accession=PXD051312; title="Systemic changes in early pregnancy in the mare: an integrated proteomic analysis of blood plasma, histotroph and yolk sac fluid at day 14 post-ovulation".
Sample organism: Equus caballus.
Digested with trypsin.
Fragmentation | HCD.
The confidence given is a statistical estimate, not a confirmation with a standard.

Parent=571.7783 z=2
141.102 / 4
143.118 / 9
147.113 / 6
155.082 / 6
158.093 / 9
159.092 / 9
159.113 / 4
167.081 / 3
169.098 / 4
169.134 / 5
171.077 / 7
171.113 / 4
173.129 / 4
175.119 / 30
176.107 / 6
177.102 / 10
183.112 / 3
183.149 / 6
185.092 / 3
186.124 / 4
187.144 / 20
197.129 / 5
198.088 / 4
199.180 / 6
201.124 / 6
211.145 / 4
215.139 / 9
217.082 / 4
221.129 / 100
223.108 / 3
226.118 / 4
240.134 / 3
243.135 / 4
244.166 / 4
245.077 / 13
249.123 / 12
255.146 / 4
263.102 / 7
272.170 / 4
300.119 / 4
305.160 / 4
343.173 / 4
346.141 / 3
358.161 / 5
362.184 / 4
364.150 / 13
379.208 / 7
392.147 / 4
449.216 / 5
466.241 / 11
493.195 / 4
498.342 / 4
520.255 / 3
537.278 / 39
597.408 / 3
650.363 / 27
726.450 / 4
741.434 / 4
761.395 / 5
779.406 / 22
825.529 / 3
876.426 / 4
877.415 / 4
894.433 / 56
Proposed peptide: TFDEIASGFR
Confidence in the match: 99%
Mods: none | Precursor mass error: +1.5 ppm | Intensity explained: 68% | Bonds covered: 7 of 9 | Taxon: Equus caballus | Measured neutral mass: 1141.542 Da
Peak labels:
  175.119 y1
  379.208 y3
  466.241 y4
  537.278 y5
  650.363 y6
  779.406 y7
  894.433 y8
  249.123 b2
  364.150 b3
  493.195 b4
  158.093 y1-NH3
  305.160 y2-NH3
  362.184 y3-NH3
  449.216 y4-NH3
  520.255 y5-NH3
  761.395 y7-H2O
  876.426 y8-H2O
  346.141 b3-H2O
  221.129 a2
  215.139 internal EI-CO
  217.082 internal DE-CO
  243.135 internal EI
  245.077 internal DE
  263.102 internal FD
  358.161 internal DEI
  392.147 internal FDE